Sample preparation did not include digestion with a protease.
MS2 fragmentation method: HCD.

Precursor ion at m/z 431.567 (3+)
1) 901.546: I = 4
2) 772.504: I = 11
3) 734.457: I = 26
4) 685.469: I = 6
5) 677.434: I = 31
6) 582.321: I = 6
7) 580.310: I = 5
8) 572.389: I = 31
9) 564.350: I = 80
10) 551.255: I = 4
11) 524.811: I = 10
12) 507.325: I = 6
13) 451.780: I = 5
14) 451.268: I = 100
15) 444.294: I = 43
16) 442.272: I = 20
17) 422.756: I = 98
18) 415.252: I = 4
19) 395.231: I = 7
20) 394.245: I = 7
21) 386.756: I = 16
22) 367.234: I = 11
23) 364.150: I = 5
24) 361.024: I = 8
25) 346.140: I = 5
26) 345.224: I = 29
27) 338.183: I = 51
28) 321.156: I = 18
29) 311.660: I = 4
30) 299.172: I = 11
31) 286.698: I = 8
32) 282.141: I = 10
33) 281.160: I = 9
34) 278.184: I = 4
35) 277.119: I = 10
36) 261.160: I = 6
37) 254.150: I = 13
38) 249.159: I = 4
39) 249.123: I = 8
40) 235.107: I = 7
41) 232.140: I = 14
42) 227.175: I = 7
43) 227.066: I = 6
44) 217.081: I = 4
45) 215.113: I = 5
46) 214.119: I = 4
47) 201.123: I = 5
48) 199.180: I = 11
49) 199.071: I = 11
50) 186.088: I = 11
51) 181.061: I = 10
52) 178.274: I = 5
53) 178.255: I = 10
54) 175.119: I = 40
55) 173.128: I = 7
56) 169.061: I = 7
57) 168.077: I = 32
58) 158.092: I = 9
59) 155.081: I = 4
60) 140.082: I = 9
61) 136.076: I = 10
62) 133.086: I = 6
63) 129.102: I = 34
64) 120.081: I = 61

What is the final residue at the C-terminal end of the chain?
R (arginine).

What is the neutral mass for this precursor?
It is 1291.679 Da, since (m/z − 1.00728) × 3 gives that value.

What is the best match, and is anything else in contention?
EDFESLKVIGR, probability 99%

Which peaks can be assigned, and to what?
120.08: imm. F, 158.09: y1-NH3, 175.12: y1, 215.11: y2-NH3, 217.08: a2, 227.07: b2-H2O, 232.14: y2, 278.18: y5-NH3^2+, 286.70: y5^2+, 345.22: y3, 364.15: a3, 386.76: y7^2+, 442.27: y8-H2O^2+, 444.29: y4, 524.81: y9^2+, 572.39: y5, 582.32: y10^2+, 685.47: y6, 772.50: y7, 901.55: y8

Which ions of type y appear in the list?
y1, y2, y3, y4, y5, y6, y7, y8, y9 and y10.